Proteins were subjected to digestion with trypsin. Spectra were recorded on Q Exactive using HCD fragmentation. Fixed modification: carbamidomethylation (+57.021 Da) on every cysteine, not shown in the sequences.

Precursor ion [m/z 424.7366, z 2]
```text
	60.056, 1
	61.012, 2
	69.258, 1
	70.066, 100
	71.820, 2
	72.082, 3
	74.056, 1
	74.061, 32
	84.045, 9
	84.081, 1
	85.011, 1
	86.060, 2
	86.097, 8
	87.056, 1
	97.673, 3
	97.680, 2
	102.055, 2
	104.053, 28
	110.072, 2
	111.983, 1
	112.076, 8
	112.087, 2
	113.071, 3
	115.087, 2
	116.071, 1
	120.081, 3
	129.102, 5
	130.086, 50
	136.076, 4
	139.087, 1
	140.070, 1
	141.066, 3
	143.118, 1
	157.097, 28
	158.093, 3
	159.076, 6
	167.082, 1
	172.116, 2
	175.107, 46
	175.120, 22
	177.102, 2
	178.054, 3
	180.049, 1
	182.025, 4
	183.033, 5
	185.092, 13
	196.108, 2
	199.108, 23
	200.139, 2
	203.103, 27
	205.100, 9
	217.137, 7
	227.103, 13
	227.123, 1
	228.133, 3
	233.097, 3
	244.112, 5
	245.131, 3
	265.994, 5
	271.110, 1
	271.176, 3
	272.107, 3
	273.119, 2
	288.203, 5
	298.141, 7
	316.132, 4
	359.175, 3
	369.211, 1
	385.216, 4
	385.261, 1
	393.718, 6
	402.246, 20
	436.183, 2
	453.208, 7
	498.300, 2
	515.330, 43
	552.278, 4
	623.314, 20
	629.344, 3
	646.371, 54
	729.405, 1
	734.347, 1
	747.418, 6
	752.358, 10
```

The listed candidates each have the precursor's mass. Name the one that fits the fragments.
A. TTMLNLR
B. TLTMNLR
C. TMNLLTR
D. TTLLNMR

TTMLNLR, candidate A. A count of matched b and y ions gives 7 for A, 4 for B, 3 for C and 4 for D.

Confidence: high
Annotation: y5 646.371, a2 175.107, y4 515.330, a1 74.061, immonium M 104.053, b2 203.103, y1 175.120, y3 402.246, b2-H2O 185.092, internal-TM-CO 205.100, immonium L/I 86.097, internal-ML-CO 217.137, y6 747.418, y2 288.203, b3-H2O 316.132, y3-NH3 385.216, internal-MLN 359.175, internal-LN 228.133, internal-TM 233.097, y2-NH3 271.176, y1-NH3 158.093, y5-NH3 629.344, internal-ML 245.131, immonium R-NH3 112.087, y4-NH3 498.300, internal-LN-CO 200.139, y6-H2O 729.405, immonium N 87.056